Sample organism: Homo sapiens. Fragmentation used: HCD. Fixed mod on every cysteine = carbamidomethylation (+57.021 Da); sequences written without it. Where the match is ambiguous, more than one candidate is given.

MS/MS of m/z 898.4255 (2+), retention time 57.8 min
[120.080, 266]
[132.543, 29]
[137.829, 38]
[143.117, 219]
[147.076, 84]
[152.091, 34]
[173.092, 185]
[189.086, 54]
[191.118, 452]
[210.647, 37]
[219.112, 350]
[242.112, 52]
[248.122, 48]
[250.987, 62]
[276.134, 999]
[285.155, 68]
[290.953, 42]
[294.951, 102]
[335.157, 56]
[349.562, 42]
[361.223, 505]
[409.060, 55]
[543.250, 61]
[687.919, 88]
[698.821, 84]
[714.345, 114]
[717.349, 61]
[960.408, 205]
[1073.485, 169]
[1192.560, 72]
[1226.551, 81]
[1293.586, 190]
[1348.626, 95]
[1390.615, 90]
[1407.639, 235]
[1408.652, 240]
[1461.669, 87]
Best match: AFGINTDSLYHELSTAG
Reliability: 0.99
Mods: none; Molecular formula: C79H118N20O28; Calculated monoisotopic mass: 1794.8424 Da; Precursor error: -3.3 ppm; Explained intensity: 64%; Protein match: C-Jun-amino-terminal kinase-interacting protein 3 (MAPK8IP3, Q9UPT6); Observed mass: 1794.836 Da
Labelled peaks: Imm-F = 120.080; y2 = 147.076; internal TA = 173.092; internal ST = 189.086; a2 = 191.118; b2 = 219.112; y3 = 248.122; b3 = 276.134; internal GIN = 285.155; y4 = 335.157; y7 = 714.345; y11 = 1192.560; y12 = 1293.586; b12 = 1348.626; y13-17 = 1390.615; y13 = 1407.639; y13 isotope = 1408.652